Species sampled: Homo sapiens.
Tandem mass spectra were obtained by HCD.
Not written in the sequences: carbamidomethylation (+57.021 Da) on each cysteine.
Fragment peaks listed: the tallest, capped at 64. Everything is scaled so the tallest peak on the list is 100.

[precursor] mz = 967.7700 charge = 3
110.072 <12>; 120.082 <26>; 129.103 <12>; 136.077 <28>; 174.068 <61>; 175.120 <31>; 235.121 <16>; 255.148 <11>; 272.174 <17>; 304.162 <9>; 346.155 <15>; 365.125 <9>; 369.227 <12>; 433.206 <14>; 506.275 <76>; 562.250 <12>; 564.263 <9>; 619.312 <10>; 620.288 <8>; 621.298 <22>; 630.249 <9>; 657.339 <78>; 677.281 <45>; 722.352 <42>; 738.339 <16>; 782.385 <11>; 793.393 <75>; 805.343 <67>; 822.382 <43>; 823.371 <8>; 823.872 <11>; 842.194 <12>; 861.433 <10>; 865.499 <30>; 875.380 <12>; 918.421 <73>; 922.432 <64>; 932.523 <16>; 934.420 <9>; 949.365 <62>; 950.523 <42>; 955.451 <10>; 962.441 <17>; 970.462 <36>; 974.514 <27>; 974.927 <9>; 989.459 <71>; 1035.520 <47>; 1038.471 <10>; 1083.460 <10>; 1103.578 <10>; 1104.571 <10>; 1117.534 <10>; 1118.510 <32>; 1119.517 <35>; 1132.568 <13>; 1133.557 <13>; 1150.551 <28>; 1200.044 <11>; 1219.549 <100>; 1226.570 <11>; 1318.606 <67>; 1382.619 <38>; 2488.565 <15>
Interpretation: [+43.0058]-KVNDTAPSEFSNWYTEALQDEEER, probability 0.90
Mods: carbamylation on the N-terminus
Formula: C124H181N33O48
Theoretical neutral mass: 2900.2737 Da
Error: +5.0 ppm
Share of listed intensity explained: 33%
Cleavages seen: 11 of 23
Protein: Melanoma-associated antigen B10 (MAGEB10, Q96LZ2)
Protein's organism: Homo sapiens
Observed mass: 2900.288 Da
Order not fixed by the main ion series: K1-S11, N12-W13, Y14-T15
Fragment ions: y1 (175.120) | y2 (304.162) | y3 (433.206) | y4 (562.250) | y5 (677.281) | y6 (805.343) | y7 (918.421) | y8 (989.459) | y9 (1118.510) | y11 (1382.619) | b11 (1219.549) | imm. F (120.082) | imm. Y (136.077) | y9 13C (1119.517)